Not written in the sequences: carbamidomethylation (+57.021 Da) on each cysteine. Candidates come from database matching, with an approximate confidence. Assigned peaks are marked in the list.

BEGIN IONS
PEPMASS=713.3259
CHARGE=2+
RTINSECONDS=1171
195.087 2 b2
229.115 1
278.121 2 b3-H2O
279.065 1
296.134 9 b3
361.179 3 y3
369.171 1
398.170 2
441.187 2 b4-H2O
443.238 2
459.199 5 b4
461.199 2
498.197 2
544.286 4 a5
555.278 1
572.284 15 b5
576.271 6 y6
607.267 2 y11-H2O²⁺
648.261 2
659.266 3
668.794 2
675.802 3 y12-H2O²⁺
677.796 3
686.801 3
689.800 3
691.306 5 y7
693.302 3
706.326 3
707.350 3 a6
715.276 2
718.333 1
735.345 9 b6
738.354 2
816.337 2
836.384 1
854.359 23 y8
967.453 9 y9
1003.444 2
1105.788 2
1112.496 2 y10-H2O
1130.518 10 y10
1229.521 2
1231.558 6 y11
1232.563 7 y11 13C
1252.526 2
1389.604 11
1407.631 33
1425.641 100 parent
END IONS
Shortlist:
  GHTYLYDGGTGER (0.99)
Modified residues: none
Chemical formula: C61H88N18O22
Theoretical neutral mass: 1424.6321 Da
Intensity explained: 71%
Protein match: DNA-directed RNA polymerase subunit beta (rpoB, A5FIJ3)
Position in protein: 1137-1149
Organism: Flavobacterium johnsoniae
Precursor neutral mass: 1424.637 Da
Specificity: one end was not made by the enzyme
Order not fixed by the main ion series: G1-H2, G8-T10, G11-R13

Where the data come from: The biological source of the sample is Flavobacterium johnsoniae. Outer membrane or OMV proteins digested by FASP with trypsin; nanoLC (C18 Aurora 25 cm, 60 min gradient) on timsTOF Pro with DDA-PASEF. Sample details: medium: CYE medium. Proteins were proteolysed with trypsin. Recorded on timsTOF Pro.